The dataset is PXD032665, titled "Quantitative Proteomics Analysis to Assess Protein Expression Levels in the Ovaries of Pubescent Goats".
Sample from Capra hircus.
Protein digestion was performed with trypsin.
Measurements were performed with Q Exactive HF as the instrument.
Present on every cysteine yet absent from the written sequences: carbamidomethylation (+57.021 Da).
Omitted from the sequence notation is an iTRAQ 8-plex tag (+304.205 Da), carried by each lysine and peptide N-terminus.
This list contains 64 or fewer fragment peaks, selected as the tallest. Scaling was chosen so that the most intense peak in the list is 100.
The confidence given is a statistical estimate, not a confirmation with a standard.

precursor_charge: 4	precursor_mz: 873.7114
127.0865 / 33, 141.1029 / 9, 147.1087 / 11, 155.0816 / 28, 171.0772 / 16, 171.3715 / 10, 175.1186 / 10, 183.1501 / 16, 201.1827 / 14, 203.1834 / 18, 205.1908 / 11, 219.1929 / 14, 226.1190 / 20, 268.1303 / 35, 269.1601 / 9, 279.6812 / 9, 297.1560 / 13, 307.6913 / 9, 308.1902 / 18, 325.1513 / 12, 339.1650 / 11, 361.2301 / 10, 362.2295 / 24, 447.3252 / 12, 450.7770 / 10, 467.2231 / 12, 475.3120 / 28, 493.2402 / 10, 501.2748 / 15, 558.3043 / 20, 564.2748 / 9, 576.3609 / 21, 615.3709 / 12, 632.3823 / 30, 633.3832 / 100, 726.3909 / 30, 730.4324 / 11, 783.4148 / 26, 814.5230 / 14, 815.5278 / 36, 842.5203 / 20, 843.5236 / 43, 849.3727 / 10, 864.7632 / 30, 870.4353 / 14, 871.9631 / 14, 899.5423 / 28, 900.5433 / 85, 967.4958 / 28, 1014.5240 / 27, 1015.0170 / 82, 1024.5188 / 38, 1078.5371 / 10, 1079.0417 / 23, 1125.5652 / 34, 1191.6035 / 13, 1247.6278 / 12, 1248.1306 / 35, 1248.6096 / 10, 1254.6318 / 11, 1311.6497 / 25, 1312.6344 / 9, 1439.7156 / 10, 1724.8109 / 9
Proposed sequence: GLTGPIGPP[Oxidation]GPAGAP[Oxidation]GDKGETGPSGPAGPTGAR (prob. 70%)
Precursor neutral mass: 3490.816 Da
Ions assigned:
y1 175.1186
y5 501.2748
y6 558.3043
y8 726.3909
y9 783.4148
y10 870.4353
y11 967.4958
y12 1024.5188
y13 1125.5652
y14 1254.6318
y15 1311.6497
y19^2 1015.0170
y21^2 1079.0417
y24^2 1191.6035
y25^2 1248.1306
y26^3 864.7632
b1 362.2295
b2 475.3120
b3 576.3609
b4 633.3832
b5 730.4324
b6 843.5236
b7 900.5433
b4-H2O 615.3709
a2 447.3252
a6 815.5278
int GP-CO 127.0865
int GP 155.0816
int P[Oxidation]G 171.0772
int GPA 226.1190
int GPP[Oxidation] 268.1303
int PAGA 297.1560
int GPP[Oxidation]G 325.1513
int P[Oxidation]GPA 339.1650
int P[Oxidation]GPAGA 467.2231
int PP[Oxidation]GPAG 493.2402